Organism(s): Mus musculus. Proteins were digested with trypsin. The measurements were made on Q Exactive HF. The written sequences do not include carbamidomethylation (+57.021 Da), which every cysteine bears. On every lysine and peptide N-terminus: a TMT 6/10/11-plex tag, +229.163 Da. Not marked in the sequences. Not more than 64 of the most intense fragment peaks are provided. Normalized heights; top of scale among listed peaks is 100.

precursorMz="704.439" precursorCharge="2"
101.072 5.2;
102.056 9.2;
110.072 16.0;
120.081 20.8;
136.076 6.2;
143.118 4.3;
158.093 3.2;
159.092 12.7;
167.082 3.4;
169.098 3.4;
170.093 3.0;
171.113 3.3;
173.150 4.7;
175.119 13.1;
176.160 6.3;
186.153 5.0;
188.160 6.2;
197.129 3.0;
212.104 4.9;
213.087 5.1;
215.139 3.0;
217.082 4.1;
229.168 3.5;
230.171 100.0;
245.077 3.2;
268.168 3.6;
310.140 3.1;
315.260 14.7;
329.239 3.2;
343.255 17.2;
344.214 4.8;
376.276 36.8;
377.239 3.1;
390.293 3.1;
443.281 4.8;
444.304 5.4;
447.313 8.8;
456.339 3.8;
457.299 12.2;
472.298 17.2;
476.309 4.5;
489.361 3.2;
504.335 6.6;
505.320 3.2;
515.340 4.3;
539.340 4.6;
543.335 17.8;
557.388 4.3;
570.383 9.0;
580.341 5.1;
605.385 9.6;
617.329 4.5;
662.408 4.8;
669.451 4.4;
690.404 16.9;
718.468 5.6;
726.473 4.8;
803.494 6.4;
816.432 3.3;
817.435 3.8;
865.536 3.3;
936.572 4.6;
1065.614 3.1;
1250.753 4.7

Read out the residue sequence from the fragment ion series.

The neutral mass calculated from the precursor m/z 704.439 and charge 2+ is 1406.863 Da.

Reading from the C-terminal end, the y series starts at water plus a proton (19.018):
y1 376.276: +357.258 = K(+229.16)
y2 504.335: +128.059 = Q
y3 605.385: +101.050 = T
y4 718.468: +113.083 = L/I
y5 865.536: +147.068 = F
y6 936.572: +71.036 = A
y7 1065.614: +129.042 = E
Subtracting the last y ion from MH+: 342.26 = L/I with the terminal +229.16

b ladder, read from the N-terminal end, beginning with a proton (1.007):
b1 343.255: +342.248 = L/I with the terminal +229.16
b2 472.298: +129.043 = E
b3 543.335: +71.037 = A
b4 690.404: +147.069 = F
b5 803.494: +113.090 = L/I
Remainder from the last b ion to MH+ minus water: 586.37 = residues left unassigned

LEAFLTQK, calculated mass 1406.854 Da, is the peptide that was matched. The ladders do not distinguish L from I.

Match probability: 0.99
Interpreted peaks: y1 (376.276); y2 (504.335); y3 (605.385); y4 (718.468); y5 (865.536); y6 (936.572); y7 (1065.614); b1 (343.255); b2 (472.298); b3 (543.335); b4 (690.404); b5 (803.494); a1 (315.260); a2 (444.304); a3 (515.340); a4 (662.408); imm. Q (101.072); imm. E (102.056); imm. F (120.081); intact tag (230.171)